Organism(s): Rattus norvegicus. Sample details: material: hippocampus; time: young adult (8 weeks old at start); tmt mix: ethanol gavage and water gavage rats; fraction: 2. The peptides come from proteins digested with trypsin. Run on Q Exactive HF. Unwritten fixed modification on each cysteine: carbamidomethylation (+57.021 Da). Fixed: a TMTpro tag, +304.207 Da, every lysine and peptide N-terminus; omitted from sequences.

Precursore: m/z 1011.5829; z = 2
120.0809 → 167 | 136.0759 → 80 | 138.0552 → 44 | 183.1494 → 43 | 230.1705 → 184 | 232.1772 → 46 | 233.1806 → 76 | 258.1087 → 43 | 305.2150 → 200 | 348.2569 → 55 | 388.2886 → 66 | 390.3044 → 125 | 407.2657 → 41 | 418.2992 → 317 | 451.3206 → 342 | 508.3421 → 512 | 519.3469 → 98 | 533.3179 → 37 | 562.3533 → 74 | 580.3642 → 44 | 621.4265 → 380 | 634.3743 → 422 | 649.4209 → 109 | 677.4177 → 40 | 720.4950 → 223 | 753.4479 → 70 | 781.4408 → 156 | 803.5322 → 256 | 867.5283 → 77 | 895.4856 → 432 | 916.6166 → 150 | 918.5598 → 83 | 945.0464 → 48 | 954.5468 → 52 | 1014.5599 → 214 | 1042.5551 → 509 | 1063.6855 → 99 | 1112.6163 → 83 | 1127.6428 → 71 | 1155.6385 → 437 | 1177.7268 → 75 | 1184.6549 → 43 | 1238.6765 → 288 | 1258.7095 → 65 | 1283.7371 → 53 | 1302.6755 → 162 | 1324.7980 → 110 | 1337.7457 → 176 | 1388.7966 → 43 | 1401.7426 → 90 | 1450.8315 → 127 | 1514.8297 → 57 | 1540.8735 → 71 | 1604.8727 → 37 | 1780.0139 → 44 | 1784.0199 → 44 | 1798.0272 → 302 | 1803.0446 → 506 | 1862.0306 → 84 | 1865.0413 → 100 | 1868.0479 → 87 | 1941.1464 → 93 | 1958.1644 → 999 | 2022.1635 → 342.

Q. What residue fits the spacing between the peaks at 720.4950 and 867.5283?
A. Measured gap 147.0333 versus residue mass 147.0354: a match to methionine (M) with oxidation.

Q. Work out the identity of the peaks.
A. 451.3206 -> y1 | 508.3421 -> y2 | 621.4265 -> y3 | 720.4950 -> y4 | 867.5283 -> y5 | 1388.7966 -> y9 | 1604.8727 -> y11 | 418.2992 -> b1 | 519.3469 -> b2 | 634.3743 -> b3 | 781.4408 -> b4 | 895.4856 -> b5 | 1042.5551 -> b6 | 1155.6385 -> b7 | 1302.6755 -> b8 | 1401.7426 -> b9 | 1514.8297 -> b10 | 803.5322 -> y5-CH4SO | 916.6166 -> y6-CH4SO | 1063.6855 -> y7-CH4SO | 1177.7268 -> y8-CH4SO | 1324.7980 -> y9-CH4SO | 1540.8735 -> y11-CH4SO | 1238.6765 -> b8-CH4SO | 1337.7457 -> b9-CH4SO | 1450.8315 -> b10-CH4SO | 390.3044 -> a1 | 753.4479 -> a4 | 1014.5599 -> a6 | 1127.6428 -> a7 | 2022.1635 -> parent | 120.0809 -> immonium F | 305.2150 -> whole tag

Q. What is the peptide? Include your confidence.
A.
- LTDFNFLM(+15.99)VLGK (0.99)

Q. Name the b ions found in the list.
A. b1, b2, b3, b4, b5, b6, b7, b8, b9 and b10.

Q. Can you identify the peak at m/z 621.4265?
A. That peak, m/z 621.4265, is y3: the last 3 residues (LGK), charge 1+.

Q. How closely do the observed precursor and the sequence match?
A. Theory gives m/z 1011.5831; the error is then -0.2 ppm.

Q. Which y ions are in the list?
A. y1, y2, y3, y4, y5, y9 and y11.